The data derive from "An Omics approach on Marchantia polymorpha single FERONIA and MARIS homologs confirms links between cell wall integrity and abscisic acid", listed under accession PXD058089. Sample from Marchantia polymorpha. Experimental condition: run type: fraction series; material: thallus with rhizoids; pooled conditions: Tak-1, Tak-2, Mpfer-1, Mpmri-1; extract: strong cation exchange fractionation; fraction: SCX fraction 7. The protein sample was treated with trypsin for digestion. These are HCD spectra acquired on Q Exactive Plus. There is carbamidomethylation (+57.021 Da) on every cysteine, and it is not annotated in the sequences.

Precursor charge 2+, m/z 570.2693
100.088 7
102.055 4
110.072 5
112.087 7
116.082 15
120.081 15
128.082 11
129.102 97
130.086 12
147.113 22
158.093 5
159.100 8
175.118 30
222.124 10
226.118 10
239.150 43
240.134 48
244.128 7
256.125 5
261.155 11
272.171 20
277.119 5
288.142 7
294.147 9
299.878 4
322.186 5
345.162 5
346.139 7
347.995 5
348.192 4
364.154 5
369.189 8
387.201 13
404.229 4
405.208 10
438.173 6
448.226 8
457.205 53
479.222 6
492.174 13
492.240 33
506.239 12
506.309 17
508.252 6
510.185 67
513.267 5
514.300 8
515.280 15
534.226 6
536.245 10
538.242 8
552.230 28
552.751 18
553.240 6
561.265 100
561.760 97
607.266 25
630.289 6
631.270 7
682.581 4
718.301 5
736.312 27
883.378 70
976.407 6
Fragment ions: 102.055 (E immonium), 120.081 (F immonium), 129.102 (y1-H2O), 130.086 (y1-NH3), 147.113 (y1), 239.150 (b2-H2O), 240.134 (b2-NH3), 244.128 (y2-NH3), 261.155 (y2), 277.119 (internal FE), 348.192 (y3), 387.201 (b3-NH3), 404.229 (b3), 405.208 (y4), 492.240 (y5), 506.239 (y9 2+), 561.265 (precursor-H2O 2+), 561.760 (precursor-NH3 2+), 607.266 (y6), 630.289 (b5-H2O), 631.270 (b5-NH3), 718.301 (b6-NH3), 736.312 (y7), 883.378 (y8), 976.407 (b9-NH3)
Ranked matches:
#1 QKFEDSGSNK - 99%
PTMs: none; Molecular formula: C47H74N14O19; Monoisotopic mass: 1138.5255 Da; Explained intensity: 59%; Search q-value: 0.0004; Order not fixed by the main ion series: none